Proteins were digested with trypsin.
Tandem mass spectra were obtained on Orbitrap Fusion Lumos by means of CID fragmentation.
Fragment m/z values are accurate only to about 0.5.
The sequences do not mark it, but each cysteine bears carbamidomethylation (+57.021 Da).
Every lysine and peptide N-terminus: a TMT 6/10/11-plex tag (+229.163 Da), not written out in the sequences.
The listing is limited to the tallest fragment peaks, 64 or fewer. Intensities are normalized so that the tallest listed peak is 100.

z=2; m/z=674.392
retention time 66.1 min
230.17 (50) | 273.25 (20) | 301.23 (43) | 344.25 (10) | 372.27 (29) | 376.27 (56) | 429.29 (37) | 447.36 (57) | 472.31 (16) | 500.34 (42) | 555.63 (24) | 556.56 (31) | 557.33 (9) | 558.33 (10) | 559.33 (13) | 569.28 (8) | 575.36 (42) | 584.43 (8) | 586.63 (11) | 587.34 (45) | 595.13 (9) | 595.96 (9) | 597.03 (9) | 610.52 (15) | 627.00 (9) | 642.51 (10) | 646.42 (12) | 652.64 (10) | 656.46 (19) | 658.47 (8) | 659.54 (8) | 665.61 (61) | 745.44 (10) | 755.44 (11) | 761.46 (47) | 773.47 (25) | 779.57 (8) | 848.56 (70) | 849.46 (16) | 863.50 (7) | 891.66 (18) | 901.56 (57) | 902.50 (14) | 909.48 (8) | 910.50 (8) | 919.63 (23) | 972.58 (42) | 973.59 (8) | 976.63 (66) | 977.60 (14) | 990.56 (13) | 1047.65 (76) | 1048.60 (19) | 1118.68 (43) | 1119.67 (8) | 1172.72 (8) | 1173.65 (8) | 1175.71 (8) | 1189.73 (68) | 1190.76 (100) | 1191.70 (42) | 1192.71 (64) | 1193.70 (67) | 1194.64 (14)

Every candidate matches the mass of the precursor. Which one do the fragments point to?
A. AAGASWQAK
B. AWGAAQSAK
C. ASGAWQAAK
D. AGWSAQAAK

A, i.e. AAGASWQAK. A count of matched b and y ions gives 16 for A, 6 for B, 7 for C and 8 for D.

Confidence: almost certain
Interpreted peaks: 273.25 = a_1, 301.23 = b_1, 344.25 = a_2, 372.27 = b_2, 376.27 = y_1, 429.29 = b_3, 447.36 = y_2, 472.31 = a_4, 500.34 = b_4, 558.33 = y_3-NH3, 559.33 = a_5, 569.28 = b_5-H2O, 575.36 = y_3, 587.34 = b_5, 665.61 = precursor-H2O++, 745.44 = a_6, 755.44 = b_6-H2O, 761.46 = y_4, 773.47 = b_6, 848.56 = y_5, 849.46 = y_5 iso1, 901.56 = b_7, 919.63 = y_6, 972.58 = b_8, 973.59 = b_8 iso1, 976.63 = y_7, 977.60 = y_7 iso1, 1047.65 = y_8, 1048.60 = y_8 iso1